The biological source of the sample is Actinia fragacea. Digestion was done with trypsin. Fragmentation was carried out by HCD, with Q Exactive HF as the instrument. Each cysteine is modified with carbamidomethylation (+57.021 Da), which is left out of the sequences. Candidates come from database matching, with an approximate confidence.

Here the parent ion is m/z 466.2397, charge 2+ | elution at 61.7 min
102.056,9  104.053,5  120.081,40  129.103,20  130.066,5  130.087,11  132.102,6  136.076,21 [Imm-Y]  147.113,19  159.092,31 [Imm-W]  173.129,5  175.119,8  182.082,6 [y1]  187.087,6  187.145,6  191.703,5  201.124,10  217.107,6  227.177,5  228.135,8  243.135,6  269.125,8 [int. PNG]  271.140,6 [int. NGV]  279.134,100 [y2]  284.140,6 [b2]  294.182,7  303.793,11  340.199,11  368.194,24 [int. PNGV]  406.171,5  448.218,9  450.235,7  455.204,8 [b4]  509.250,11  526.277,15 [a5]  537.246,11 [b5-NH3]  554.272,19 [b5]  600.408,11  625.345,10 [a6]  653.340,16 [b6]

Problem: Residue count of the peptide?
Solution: It has 8 residues.

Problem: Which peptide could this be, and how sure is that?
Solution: WPNGVVPY (confidence 99%)